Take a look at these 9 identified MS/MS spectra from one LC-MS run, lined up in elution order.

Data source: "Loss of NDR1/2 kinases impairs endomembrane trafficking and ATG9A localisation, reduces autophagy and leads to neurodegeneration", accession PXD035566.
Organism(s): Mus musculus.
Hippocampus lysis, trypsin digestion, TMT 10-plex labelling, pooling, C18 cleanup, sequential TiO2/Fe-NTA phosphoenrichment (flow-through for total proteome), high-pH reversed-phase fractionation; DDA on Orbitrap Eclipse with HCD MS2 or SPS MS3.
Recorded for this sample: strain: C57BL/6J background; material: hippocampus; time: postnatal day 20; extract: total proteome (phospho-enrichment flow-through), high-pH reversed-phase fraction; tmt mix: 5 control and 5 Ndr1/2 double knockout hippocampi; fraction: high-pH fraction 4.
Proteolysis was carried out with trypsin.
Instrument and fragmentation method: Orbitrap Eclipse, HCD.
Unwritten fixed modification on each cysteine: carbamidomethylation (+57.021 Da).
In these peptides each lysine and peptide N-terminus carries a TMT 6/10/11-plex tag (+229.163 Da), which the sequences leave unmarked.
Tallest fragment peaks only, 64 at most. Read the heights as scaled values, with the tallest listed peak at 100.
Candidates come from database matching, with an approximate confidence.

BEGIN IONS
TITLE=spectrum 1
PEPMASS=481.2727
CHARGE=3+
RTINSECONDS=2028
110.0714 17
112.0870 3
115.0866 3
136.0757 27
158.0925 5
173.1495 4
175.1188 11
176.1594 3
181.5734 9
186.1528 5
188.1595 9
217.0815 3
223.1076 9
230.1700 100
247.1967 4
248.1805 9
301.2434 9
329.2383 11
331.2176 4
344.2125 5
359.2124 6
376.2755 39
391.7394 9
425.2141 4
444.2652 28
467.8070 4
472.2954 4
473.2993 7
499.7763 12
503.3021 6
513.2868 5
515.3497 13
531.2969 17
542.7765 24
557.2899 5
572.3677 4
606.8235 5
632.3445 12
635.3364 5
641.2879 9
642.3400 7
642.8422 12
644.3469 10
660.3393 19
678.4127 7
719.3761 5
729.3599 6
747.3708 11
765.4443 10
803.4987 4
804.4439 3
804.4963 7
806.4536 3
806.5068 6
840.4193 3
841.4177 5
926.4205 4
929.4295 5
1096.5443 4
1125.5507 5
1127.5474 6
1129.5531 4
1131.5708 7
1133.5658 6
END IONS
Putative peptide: VDSESYRK
Estimated confidence: secure, 99%
Elemental formula: C57[13C]8H106N14[15N]2O20; Calculated mass: 1440.7978 Da; Mass error: -1.1 ppm; Protein: Enolase-phosphatase E1 (Enoph1, Q8BGB7); Residues: 185-192; Protein's organism: Mus musculus; Order taken from the database: Y6-R7
Peak labels:
ion	m/z
y(1)	376.28
y(4)++	391.74
y(6)++	499.78
y(7)++	557.29
b(1)	329.24
b(2)	444.27
b(3)	531.30
b(4)	660.34
b(5)	747.37
y(2)-NH3	515.35
y(3)-NH3	678.41
y(4)-NH3	765.44
y(7)-NH3	1096.54
b(3)-H2O	513.29
b(5)-H2O	729.36
a(1)	301.24
a(3)	503.30
a(4)	632.34
a(5)	719.38
R-NH3 immonium	112.09
Y immonium	136.08
tag ion	230.17

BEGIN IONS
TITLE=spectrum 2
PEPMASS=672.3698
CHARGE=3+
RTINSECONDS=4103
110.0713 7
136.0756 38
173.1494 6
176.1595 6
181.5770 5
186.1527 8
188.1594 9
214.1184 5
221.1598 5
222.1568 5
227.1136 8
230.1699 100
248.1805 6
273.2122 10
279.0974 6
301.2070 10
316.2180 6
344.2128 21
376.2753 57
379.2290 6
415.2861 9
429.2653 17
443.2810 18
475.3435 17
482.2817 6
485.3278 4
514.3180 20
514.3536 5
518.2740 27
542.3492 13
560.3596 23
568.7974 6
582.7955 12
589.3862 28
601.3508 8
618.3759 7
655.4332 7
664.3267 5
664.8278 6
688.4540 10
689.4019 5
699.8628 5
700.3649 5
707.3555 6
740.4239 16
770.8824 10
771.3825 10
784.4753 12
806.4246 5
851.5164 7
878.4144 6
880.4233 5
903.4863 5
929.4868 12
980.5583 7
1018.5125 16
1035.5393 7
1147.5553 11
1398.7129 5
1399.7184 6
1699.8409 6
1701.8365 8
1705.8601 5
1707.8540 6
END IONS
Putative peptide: NVASRYDEYVNVK
Estimated confidence: secure, 99%
Elemental formula: C84[13C]8H145N21[15N]2O27; Calculated mass: 2014.0889 Da; Mass error: -0.7 ppm; Protein: Programmed cell death 6-interacting protein (Pdcd6ip, Q9WU78); Residues: 286-298; Protein's organism: Mus musculus; Order taken from the database: Y6-D7
Peak labels:
ion	m/z
y(1)	376.28
y(2)	475.34
y(3)	589.39
y(4)	688.45
y(5)	851.52
y(6)	980.56
b(1)	344.21
b(2)	443.28
b(3)	514.32
b(4)	601.35
b(5)++	379.23
b(7)	1035.54
b(7)++	518.27
b(8)++	582.80
b(9)++	664.33
b(11)++	770.88
b(5)-NH3	740.42
b(6)-NH3	903.49
b(7)-NH3	1018.51
b(8)-NH3	1147.56
a(1)	316.22
a(2)	415.29
int VN	214.12
int YD	279.10
Y immonium	136.08
tag ion	230.17
b(9)++ iso1	664.83
b(11)++ iso1	771.38

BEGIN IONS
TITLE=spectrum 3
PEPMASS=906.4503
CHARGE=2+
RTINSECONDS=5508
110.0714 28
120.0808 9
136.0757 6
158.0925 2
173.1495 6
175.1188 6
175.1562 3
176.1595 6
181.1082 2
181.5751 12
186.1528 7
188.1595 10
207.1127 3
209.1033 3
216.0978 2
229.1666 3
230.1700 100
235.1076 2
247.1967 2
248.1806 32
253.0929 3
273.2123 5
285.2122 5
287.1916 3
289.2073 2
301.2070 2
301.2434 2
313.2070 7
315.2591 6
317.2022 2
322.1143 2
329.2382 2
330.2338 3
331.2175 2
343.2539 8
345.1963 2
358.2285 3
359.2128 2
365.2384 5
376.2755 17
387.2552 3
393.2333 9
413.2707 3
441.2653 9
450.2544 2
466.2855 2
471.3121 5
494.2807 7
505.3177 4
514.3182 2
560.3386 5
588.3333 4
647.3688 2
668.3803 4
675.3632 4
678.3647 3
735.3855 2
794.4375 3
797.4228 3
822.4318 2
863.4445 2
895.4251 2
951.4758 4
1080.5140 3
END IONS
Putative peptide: M[Oxidation]QFSFEEYEK
Estimated confidence: probable, 90%
Elemental formula: C77[13C]8H124N14[15N]2O25S; Calculated mass: 1810.8853 Da; Mass error: +0.4 ppm; Protein: IQ motif and SEC7 domain-containing protein 2 (Iqsec2, Q5DU25); Residues: 380-389; Protein's organism: Mus musculus; Order taken from the database: M1-E6
Peak labels:
ion	m/z
y(1)	376.28
y(2)	505.32
y(3)	668.38
y(4)	797.42
b(2)-CH4SO	441.27
b(3)-CH4SO	588.33
b(4)-CH4SO	675.36
b(5)-CH4SO	822.43
b(6)-CH4SO	951.48
b(7)-CH4SO	1080.51
F immonium	120.08
Y immonium	136.08
tag ion	230.17

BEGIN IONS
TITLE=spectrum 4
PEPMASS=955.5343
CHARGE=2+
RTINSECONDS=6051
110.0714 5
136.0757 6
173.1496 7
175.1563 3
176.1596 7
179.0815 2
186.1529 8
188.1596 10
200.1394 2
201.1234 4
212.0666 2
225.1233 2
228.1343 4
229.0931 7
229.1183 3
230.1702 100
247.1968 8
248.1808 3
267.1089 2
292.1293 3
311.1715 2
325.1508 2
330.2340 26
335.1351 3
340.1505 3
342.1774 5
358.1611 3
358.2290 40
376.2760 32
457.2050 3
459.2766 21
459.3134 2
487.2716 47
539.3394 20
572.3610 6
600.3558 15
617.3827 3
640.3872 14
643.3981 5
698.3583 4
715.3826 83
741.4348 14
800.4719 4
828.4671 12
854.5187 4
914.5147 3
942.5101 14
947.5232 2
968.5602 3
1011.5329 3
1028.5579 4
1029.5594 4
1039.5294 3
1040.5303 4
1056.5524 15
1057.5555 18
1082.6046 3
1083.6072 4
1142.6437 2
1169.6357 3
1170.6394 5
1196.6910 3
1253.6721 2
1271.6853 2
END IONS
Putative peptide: QELDINNITTYK
Estimated confidence: secure, 99%
Elemental formula: C79[13C]8H142N18[15N]2O27; Calculated mass: 1909.0562 Da; Mass error: -1.1 ppm; Protein: Calbindin (Calb1, P12658); Residues: 224-235; Protein's organism: Mus musculus; Order taken from the database: none
Peak labels:
ion	m/z
y(1)	376.28
y(2)	539.34
y(3)	640.39
y(4)	741.43
y(5)	854.52
y(6)	968.56
y(7)	1082.60
b(1)	358.23
b(2)	487.27
b(3)	600.36
b(4)	715.38
b(5)	828.47
b(6)	942.51
b(7)	1056.55
b(8)	1169.64
b(4)-NH3	698.36
b(7)-NH3	1039.53
a(1)	330.23
a(2)	459.28
a(3)	572.36
a(5)	800.47
a(6)	914.51
a(7)	1028.56
int IN-CO	200.14
int LD-CO	201.12
int IN	228.13
int NN	229.09
int LD	229.12
int ELD-H2O	340.15
int INN	342.18
int ELD	358.16
int DINN	457.21
Y immonium	136.08
tag ion	230.17
a(7) iso1	1029.56
b(7)-NH3 iso1	1040.53
b(7) iso1	1057.56

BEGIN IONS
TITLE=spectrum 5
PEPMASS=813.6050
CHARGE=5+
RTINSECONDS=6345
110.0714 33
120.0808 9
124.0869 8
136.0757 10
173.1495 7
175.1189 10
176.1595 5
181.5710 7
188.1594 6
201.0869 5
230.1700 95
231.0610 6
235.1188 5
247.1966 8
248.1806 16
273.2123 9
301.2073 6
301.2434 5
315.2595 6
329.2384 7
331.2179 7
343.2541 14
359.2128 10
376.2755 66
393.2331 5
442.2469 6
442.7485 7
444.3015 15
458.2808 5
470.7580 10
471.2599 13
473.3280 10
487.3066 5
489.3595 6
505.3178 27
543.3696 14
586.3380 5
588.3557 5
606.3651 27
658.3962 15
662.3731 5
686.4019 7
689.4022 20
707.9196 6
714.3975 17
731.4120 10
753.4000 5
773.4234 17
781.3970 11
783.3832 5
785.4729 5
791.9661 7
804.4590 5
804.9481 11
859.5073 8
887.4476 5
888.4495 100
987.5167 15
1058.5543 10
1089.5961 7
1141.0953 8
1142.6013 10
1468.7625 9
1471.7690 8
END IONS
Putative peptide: LTVDDDVAEGTM[Oxidation]VGDHTRLEFHNIETGIM[Oxidation]TEK
Estimated confidence: probable, 90%
Elemental formula: C167[13C]8H281N43[15N]2O61S2; Calculated mass: 4062.9920 Da; Mass error: -0.8 ppm; Order taken from the database: E9-I28
Peak labels:
ion	m/z
y(1)	376.28
y(2)	505.32
y(3)	606.37
y(4)	753.40
b(1)	343.25
b(2)	444.30
b(3)	543.37
b(4)	658.40
b(5)	773.42
b(6)	888.45
b(7)	987.52
b(8)	1058.55
y(2)-H2O	487.31
y(3)-H2O	588.36
y(4)-CH4SO	689.40
y(6)-CH4SO	859.51
y(8)-CH4SO	1089.60
a(1)	315.26
int AE	201.09
int DD	231.06
H immonium	110.07
F immonium	120.08
tag ion	230.17

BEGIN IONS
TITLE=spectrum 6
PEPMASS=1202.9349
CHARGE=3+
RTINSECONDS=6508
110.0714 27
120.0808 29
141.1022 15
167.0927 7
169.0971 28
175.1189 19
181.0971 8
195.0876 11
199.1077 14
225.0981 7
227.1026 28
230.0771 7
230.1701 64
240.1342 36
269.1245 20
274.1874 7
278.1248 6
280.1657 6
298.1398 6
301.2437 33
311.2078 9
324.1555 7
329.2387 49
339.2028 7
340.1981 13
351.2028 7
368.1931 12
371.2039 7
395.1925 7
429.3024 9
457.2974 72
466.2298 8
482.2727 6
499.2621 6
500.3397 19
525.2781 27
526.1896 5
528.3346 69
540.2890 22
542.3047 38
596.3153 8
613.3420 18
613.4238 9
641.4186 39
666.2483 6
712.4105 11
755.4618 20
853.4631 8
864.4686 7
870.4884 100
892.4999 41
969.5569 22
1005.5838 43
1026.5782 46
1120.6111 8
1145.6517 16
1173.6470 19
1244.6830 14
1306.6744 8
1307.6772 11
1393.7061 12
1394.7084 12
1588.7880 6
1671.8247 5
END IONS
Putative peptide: VQALNDVGFAPEPAAVM[Oxidation]GHSGEDLPM[Oxidation]VAPGNVR
Estimated confidence: probable, 90%
Elemental formula: C153[13C]4H249N42[15N]O50S2; Calculated mass: 3605.7809 Da; Mass error: +0.5 ppm; Protein: Neuronal cell adhesion molecule (Nrcam, Q810U4); Residues: 815-847; Protein's organism: Mus musculus; Order taken from the database: P11-M26, P29-N31
Peak labels:
ion	m/z
y(1)	175.12
y(2)	274.19
y(5)	542.30
y(6)	613.34
y(7)	712.41
b(1)	329.24
b(2)	457.30
b(3)	528.33
b(4)	641.42
b(5)	755.46
b(6)	870.49
b(7)	969.56
b(8)	1026.58
b(9)	1173.65
b(10)	1244.68
y(3)-NH3	371.20
y(5)-NH3	525.28
y(6)-NH3	596.32
y(9)-CH4SO	892.50
y(10)-CH4SO	1005.58
y(11)-CH4SO	1120.61
y(13)-CH4SO	1306.67
y(14)-CH4SO	1393.71
b(6)-NH3	853.46
a(1)	301.24
a(2)	429.30
a(3)	500.34
a(4)	613.42
a(9)	1145.65
int AP-CO	141.10
int GH-CO	167.09
int AP	169.10
int GH	195.09
int PE-CO	199.11
int HS	225.10
int PE	227.10
int ND	230.08
int PAA	240.13
int PGN	269.12
int APE	298.14
int PEP	324.16
int PAAV	339.20
int PGNV	368.19
int APEP	395.19
int PEPAA	466.23
H immonium	110.07
F immonium	120.08
tag ion	230.17
y(13)-CH4SO iso1	1307.68
y(14)-CH4SO iso1	1394.71

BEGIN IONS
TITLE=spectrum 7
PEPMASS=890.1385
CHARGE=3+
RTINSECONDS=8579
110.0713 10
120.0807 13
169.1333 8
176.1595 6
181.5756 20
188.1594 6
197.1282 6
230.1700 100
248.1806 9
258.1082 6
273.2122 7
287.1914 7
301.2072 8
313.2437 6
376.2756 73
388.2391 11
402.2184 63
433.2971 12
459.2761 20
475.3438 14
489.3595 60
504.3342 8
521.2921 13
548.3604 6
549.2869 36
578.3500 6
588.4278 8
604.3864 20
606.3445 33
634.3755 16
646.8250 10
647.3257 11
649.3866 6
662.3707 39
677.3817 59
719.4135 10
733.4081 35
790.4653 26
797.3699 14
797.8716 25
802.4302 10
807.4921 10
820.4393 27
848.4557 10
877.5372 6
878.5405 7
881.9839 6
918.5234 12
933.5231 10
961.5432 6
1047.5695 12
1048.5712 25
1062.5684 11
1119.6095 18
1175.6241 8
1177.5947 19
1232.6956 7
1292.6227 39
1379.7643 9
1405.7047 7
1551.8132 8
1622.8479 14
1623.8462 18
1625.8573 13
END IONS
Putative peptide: NRDGGTFISDADDVVSAMIVK
Estimated confidence: probable, 90%
Elemental formula: C109[13C]8H192N28[15N]2O38S; Calculated mass: 2667.3944 Da; Mass error: -0.3 ppm; Protein: Protein IWS1 homolog (Iws1, Q8C1D8); Residues: 493-513; Protein's organism: Mus musculus; Order taken from the database: N1-D10, A11-D13, S16-M18
Peak labels:
ion	m/z
y(1)	376.28
y(2)	475.34
y(3)	588.43
y(6)	877.54
b(10)++	646.83
b(13)++	797.37
F immonium	120.08
tag ion	230.17
b(10)++ iso1	647.33
b(13)++ iso1	797.87
y(6) iso1	878.54

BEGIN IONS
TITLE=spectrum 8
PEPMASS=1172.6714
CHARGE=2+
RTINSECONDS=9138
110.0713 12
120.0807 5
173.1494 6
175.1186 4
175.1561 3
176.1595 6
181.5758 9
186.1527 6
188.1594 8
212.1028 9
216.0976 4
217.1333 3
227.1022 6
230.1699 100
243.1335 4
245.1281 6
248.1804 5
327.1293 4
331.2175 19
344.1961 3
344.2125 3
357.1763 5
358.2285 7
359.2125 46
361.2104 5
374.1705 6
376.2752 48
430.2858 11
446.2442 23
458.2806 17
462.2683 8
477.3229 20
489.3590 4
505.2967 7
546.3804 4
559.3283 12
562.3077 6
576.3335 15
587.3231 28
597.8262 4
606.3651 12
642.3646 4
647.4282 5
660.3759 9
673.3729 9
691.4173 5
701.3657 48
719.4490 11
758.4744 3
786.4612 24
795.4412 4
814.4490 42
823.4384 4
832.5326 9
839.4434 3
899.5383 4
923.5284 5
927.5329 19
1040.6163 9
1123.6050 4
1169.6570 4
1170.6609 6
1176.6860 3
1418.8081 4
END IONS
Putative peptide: EVENLILENTQLLETK
Estimated confidence: secure, 99%
Elemental formula: C98[13C]8H180N22[15N]2O34; Calculated mass: 2343.3303 Da; Mass error: -0.9 ppm; Protein: C-Jun-amino-terminal kinase-interacting protein 4 (Spag9, Q58A65); Residues: 409-424; Protein's organism: Mus musculus; Order taken from the database: N9-Q11
Peak labels:
ion	m/z
y(1)	376.28
y(2)	477.32
y(3)	606.37
y(4)	719.45
y(5)	832.53
b(1)	359.21
b(2)	458.28
b(3)	587.32
b(4)	701.37
b(5)	814.45
b(6)	927.53
b(7)	1040.62
b(8)	1169.66
a(1)	331.22
a(2)	430.29
a(3)	559.33
a(4)	673.37
a(6)	899.54
int NT	216.10
int LE	243.13
int ENL	357.18
tag ion	230.17
b(8) iso1	1170.66

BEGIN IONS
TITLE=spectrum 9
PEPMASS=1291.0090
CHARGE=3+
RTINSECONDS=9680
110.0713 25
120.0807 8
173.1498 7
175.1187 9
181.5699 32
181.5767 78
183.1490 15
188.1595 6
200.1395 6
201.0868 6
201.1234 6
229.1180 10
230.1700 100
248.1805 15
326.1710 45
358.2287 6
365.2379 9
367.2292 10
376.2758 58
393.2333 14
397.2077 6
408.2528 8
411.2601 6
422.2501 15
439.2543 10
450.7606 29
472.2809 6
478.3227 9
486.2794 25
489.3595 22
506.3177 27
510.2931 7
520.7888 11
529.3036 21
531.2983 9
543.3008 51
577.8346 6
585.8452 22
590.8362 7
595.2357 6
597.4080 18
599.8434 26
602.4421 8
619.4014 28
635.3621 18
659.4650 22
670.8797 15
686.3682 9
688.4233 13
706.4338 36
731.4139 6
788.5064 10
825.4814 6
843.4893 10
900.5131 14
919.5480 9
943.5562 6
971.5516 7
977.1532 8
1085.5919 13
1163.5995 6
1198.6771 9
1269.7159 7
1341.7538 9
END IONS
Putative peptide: YLLSHGANIAAVNSDGDLPLDLAESDAMEGLLK
Estimated confidence: secure, 99%
Elemental formula: C164[13C]8H278N40[15N]2O56S; Calculated mass: 3870.0127 Da; Mass error: -1.9 ppm; Protein: Protein phosphatase 1 regulatory subunit 12C (Ppp1r12c, Q3UMT1); Residues: 156-188; Protein's organism: Mus musculus; Order taken from the database: V12-A27
Peak labels:
ion	m/z
y(1)	376.28
y(2)	489.36
y(3)	602.44
y(4)	659.47
y(5)	788.51
y(6)	919.55
b(1)	393.23
b(2)	506.32
b(3)	619.40
b(4)	706.43
b(5)	843.49
b(5)++	422.25
b(6)	900.51
b(6)++	450.76
b(7)	971.55
b(7)++	486.28
b(8)	1085.59
b(8)++	543.30
b(9)	1198.68
b(9)++	599.84
b(10)	1269.72
b(10)++	635.36
b(11)++	670.88
b(4)-H2O	688.42
b(5)-H2O	825.48
b(9)-H2O++	590.84
a(1)	365.24
a(2)	478.32
a(7)	943.56
int AE	201.09
int LS	201.12
int DL	229.12
int DLP	326.17
int DLPL	439.25
int PLDLA	510.29
H immonium	110.07
tag ion	230.17